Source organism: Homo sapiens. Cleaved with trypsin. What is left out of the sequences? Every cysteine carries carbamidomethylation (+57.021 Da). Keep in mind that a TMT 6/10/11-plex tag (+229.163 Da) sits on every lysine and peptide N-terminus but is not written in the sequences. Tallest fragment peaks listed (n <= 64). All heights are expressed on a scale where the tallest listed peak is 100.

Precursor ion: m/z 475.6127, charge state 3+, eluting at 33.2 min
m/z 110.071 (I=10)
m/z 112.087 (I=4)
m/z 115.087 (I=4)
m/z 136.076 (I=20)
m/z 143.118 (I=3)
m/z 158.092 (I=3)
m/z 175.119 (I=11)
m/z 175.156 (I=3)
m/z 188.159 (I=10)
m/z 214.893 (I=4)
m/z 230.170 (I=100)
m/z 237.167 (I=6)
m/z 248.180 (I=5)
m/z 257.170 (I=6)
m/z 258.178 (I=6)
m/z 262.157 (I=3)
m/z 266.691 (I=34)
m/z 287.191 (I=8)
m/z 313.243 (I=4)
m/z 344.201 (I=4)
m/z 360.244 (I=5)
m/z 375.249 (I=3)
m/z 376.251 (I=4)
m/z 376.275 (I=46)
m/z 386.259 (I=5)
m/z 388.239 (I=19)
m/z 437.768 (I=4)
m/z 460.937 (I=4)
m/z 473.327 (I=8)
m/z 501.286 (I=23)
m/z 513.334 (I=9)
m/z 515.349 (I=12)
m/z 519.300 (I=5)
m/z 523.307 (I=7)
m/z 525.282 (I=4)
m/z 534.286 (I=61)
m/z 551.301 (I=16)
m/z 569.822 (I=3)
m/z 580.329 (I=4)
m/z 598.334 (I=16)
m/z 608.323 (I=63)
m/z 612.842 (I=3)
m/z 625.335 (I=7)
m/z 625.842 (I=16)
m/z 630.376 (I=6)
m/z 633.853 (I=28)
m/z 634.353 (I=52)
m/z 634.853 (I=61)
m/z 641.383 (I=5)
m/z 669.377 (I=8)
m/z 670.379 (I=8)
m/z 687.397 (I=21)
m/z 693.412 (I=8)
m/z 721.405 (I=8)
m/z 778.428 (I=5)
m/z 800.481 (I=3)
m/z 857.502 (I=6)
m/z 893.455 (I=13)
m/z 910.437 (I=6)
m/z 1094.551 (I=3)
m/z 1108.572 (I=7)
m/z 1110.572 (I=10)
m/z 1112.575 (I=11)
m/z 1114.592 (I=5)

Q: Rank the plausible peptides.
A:
- GTYGLGDRK (confidence 99%)

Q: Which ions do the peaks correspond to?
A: 112.087: immonium R-NH3; 136.076: immonium Y; 230.170: whole tag; 258.178: y2-NH3^2; 266.691: y2^2; 287.191: b1; 344.201: y4-NH3^2; 360.244: a2; 376.275: y1; 388.239: b2; 437.768: y6^2; 515.349: y2-NH3; 519.300: y7^2; 523.307: a3; 525.282: b8^2; 551.301: b3; 569.822: y8^2; 580.329: a4; 608.323: b4; 630.376: y3-NH3; 687.397: y4-NH3; 693.412: a5; 721.405: b5; 778.428: b6; 800.481: y5-NH3; 857.502: y6-NH3; 893.455: b7

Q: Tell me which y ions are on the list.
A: y1, y2, y6, y7 and y8.

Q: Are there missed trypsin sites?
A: missed=1; after R8.

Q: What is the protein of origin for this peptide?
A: Microtubule-associated protein tau (MAPT, P10636), residues 16 to 24.